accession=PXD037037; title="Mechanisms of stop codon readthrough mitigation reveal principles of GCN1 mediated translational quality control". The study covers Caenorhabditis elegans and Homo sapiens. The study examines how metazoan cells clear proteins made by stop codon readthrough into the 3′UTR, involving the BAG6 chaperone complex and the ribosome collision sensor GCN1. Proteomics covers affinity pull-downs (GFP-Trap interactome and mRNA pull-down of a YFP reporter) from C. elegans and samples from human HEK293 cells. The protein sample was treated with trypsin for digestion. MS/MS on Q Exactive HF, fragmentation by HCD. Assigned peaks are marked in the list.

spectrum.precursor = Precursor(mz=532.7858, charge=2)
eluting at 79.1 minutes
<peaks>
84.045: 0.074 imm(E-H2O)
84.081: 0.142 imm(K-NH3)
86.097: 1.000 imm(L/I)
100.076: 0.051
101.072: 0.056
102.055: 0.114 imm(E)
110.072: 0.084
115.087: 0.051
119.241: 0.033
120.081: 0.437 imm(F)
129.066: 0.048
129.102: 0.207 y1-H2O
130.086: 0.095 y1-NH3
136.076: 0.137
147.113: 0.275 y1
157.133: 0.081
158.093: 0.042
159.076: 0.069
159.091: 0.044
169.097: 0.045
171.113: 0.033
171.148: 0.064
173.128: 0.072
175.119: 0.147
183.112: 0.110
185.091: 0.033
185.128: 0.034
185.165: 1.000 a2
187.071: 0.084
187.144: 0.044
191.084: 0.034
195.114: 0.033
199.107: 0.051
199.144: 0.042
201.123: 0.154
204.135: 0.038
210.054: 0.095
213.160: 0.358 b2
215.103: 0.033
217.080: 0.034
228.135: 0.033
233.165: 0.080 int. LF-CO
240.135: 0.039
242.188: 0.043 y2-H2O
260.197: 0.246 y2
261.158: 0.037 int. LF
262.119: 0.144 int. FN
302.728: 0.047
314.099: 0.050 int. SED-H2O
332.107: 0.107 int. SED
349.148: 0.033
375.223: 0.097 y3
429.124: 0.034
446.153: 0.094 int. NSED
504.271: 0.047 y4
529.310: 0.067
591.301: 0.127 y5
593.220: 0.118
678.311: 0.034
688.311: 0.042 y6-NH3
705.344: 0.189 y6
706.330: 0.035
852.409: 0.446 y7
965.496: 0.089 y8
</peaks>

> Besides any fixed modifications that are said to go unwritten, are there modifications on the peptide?
No modification to report.

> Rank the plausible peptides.
VLFNSEDIK (prob. 99%)

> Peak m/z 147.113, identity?
The peak at m/z 147.113 is assigned to y1, which represents the last residue (K), charge 1+.